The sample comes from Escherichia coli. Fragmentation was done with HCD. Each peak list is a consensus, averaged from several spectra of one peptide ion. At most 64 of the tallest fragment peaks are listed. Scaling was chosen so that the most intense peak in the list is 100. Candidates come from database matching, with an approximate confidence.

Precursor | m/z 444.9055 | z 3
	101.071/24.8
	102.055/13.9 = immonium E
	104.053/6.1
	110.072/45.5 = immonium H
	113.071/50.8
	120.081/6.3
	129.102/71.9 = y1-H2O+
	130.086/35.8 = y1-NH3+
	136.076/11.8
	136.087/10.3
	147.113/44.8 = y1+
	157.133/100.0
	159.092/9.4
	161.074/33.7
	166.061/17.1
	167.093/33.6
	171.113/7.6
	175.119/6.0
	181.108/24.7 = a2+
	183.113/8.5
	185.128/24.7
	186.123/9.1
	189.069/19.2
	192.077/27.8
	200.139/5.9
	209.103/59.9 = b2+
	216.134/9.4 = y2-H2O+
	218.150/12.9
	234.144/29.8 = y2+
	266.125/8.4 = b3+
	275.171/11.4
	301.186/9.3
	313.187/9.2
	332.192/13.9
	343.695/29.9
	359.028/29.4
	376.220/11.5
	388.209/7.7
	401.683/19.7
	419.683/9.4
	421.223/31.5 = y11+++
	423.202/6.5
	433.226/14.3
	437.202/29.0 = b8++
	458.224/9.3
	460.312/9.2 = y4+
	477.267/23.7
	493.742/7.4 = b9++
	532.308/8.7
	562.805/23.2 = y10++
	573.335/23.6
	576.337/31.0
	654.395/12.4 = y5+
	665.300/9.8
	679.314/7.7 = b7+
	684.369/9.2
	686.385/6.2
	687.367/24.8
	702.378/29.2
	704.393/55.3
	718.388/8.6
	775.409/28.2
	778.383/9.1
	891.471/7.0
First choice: AHGGENIH(cam)IISK [0.99]
PTMs: carbamidomethylation on H8
Formula: C57H93N19O18
Calculated monoisotopic mass: 1331.6946 Da
Cleavages seen: 8 of 11
Protein: Pyruvate kinase I (pykF, P0AD61)
Taxon: Escherichia coli